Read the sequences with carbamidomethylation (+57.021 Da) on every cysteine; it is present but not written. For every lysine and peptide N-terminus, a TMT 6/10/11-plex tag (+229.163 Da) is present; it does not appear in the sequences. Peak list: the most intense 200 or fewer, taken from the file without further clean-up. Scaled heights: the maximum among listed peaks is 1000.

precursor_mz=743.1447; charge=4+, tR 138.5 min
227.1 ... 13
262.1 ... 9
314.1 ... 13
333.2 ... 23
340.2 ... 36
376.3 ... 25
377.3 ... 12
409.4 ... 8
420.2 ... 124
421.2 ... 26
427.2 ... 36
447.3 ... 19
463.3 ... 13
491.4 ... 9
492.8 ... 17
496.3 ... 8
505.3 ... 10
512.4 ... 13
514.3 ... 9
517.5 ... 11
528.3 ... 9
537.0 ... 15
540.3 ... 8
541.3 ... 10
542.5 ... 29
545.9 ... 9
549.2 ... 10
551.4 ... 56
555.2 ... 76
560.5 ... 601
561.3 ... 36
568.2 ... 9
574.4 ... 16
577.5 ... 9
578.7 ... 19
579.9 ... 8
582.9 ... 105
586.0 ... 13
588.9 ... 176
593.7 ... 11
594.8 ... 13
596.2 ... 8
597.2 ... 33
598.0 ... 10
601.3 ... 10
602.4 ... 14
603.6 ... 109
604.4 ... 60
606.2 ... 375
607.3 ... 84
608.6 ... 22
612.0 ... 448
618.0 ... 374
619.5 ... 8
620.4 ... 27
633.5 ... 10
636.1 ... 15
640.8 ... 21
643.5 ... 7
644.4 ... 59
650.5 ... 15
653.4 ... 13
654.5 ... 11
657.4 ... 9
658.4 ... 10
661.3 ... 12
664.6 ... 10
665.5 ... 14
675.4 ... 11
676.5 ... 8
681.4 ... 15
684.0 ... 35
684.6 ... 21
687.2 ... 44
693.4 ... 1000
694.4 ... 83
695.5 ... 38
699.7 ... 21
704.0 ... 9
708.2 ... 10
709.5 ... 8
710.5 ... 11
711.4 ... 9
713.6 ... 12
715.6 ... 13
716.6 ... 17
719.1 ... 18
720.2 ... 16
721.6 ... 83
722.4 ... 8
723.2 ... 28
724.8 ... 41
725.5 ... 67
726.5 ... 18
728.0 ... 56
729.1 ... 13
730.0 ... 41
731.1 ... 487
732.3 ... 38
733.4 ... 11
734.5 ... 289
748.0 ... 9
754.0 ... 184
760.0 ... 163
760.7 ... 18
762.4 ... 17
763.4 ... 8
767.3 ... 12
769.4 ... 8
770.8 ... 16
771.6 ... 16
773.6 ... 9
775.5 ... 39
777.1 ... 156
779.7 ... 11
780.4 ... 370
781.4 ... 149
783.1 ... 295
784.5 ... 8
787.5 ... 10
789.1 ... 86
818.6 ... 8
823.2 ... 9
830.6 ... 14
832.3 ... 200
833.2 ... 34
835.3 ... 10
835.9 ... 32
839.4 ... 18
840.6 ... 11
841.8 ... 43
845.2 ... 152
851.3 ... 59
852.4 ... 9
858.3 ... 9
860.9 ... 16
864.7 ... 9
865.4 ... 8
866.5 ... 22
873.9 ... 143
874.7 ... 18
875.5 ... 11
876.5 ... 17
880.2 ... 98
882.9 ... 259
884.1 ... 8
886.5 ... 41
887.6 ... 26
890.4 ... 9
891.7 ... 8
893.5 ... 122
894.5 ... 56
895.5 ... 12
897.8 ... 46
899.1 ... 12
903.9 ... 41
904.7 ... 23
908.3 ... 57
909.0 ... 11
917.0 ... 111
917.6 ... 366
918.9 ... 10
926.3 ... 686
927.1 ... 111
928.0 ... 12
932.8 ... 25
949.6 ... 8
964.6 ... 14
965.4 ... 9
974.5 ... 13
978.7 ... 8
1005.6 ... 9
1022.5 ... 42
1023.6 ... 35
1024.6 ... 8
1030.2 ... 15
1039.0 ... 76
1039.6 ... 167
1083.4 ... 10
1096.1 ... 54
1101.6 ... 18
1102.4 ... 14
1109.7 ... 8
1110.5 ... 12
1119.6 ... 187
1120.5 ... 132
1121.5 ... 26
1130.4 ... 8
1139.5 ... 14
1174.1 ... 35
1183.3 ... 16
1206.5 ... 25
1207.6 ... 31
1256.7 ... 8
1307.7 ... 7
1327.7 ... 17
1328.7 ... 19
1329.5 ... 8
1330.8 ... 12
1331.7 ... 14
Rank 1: DLTVLDHTRPTALTSPELSSWSASR (high)
Order not fixed by the main ion series: D1-D6, H7-A12, L13-T14, A23-R25
Interpreted peaks: 333.2: y3; 420.2: y4; 421.2: y4 13C; 560.5: y10++; 588.9: b14+++; 606.2: y5; 607.3: y5 13C; 618.0: b15+++; 693.4: y6; 694.4: y6 13C; 731.1: b18+++; 760.0: b19+++; 775.5: b12++; 780.4: y7; 781.4: y7 13C; 789.1: b20+++; 832.3: b13++ or y23-H2O+++; 882.9: b14++; 886.5: b6; 887.6: b6 13C; 893.5: y8; 894.5: y8 13C; 917.0: b15-H2O++; 926.3: b15++; 1022.5: y9; 1119.6: y10; 1120.5: y10 13C; 1206.5: y11

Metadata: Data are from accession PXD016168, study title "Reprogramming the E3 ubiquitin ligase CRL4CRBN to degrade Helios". Biological source: Homo sapiens. Sample conditions: run type: fraction series; strain: Jurkat; material: cells; health: T-cell acute lymphoblastic leukemia cell line; time: 4 hours; tmt channels: vehicle (DMSO) x3, ALV1 1 µM, ALV2 1 µM; fraction: 7. Digested with trypsin. MS2 spectra: CID, acquired on Orbitrap Fusion Lumos. MS2 resolution: low (0.5 m/z tolerance).